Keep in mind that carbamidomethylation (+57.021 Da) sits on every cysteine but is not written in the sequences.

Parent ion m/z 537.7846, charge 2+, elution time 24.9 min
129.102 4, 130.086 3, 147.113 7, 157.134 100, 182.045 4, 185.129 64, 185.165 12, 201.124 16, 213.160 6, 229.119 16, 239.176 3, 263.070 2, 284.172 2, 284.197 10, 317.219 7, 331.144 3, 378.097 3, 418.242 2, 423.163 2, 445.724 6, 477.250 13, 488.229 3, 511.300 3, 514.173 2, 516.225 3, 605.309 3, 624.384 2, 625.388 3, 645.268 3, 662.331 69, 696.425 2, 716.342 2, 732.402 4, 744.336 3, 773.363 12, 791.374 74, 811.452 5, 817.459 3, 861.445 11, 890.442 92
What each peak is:
- 147.113: y1 +K
- 317.219: y3 +GI
- 477.250: y4 +C
- 605.309: y5 +Q
- 662.331: y6 +G
- 791.374: y7 +E
- 890.442: y8 +V
- 445.724: y8^2+
- 185.129: b2 +AI
- 284.197: b3 +V
- 129.102: y1-18
- 130.086: y1-17
- 773.363: y7-18
- 157.134: a2
- 185.165: internal-IV-28
- 201.124: internal-VE-28
- 213.160: internal-IV
- 229.119: internal-VE
- 331.144: internal-CGI
Top candidate: AIVEGQCGIK
Posterior probability: 99%
Calculated monoisotopic mass: 1073.5539 Da; Precursor error: +0.7 ppm; Intensity explained: 89%; Bonds covered: 7 of 9; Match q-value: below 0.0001; Organism: Sulfurospirillum multivorans

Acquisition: The study covers Sulfurospirillum multivorans and Sulfurospirillum cavolei NBRC 109482. Conditions of this sample: material: cells; extract: crude extract, short SDS gel cleanup. Digestion was done with trypsin. The instrument was Orbitrap Fusion, and the fragmentation method was HCD.